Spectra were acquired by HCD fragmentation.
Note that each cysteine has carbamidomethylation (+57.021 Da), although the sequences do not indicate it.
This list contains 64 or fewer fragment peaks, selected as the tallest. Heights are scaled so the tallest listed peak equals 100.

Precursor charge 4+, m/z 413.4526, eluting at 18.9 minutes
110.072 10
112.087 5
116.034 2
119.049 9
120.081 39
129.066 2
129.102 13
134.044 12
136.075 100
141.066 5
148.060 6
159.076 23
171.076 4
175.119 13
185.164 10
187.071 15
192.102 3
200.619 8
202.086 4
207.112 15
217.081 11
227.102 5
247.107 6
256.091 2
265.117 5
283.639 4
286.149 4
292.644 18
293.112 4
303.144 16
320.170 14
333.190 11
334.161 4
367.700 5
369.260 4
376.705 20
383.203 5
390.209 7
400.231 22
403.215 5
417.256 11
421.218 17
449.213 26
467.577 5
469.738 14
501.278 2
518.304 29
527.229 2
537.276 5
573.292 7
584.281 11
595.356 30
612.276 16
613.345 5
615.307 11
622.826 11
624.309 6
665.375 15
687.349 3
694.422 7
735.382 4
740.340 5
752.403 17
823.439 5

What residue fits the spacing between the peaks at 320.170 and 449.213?
The observed gap, 129.043, agrees with the residue mass of glutamate (E), 129.043.

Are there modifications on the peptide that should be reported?
No, none to report.

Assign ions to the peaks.
ion	m/z
y3 +NRK	417.256
y4 +T	518.304
y5 +F	665.375
y5^2	333.190
y6 +S	752.403
y6^2	376.705
y7 +A	823.439
y8^2 +D	469.738
b2 +YR	320.170
b3 +E	449.213
b4 +Y	612.276
y1-H2O	129.102
y3-NH3	400.231
y3-NH3^2	200.619
y4-NH3	501.278
y6-NH3	735.382
y6-H2O^2	367.700
y7-H2O^2	403.215
b2-NH3	303.144
a3	421.218
a4	584.281
AS-H2O internal	141.066
AS internal	159.076
DA internal	187.071
TD internal	217.081
YT-H2O internal	247.107
YT internal	265.117
RE internal	286.149
EY internal	293.112
imm. R-NH3	112.087
imm. F	120.081
imm. Y	136.075

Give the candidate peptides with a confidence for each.
YREYTDASFTNRK 0.99